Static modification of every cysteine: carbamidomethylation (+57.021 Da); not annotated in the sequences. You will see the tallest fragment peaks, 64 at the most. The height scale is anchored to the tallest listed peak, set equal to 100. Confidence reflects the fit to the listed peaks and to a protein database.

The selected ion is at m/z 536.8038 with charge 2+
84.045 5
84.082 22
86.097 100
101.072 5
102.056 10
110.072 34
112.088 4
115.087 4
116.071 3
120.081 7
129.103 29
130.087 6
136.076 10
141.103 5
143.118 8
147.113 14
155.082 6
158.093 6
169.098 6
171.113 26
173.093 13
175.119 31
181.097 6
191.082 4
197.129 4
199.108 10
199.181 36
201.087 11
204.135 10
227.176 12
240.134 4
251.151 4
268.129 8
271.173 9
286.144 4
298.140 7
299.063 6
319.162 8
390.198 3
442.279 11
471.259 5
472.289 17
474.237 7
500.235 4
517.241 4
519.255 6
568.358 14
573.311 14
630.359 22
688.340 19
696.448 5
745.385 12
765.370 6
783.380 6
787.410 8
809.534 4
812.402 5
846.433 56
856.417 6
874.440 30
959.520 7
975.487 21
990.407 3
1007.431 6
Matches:
  ILTDSTPVAR [0.95]
Mods: none | Theoretical neutral mass: 1071.5924 Da | Precursor mass error: +0.6 ppm | Share of listed intensity explained: 38% | From protein: FtsK domain-containing protein (SRIMR7_01100, A0ABY3YS30) | Location: 9-18 | Protein's organism: Streptomyces rimosus | Order not shown by the fragments: S5-T6, P7-A9
Fragment assignments:
  86.097 imm. L/I
  846.433 y8
  199.181 a2
  175.119 y1
  630.359 y6
  745.385 y7
  227.176 b2
  442.279 y4
  959.520 y9
  158.093 y1-NH3
  471.259 y9-H2O++
  112.088 imm. R-NH3

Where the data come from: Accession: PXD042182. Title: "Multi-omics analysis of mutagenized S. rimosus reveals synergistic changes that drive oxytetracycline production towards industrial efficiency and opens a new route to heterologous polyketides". The specimen is from Streptomyces rimosus subsp. rimosus. Sample details: material: cells. The digest was prepared with trypsin. The spectra were recorded on Q Exactive HF. The peak lists were processed by MaxQuant, which moves fragments of known charge to their 1+ m/z.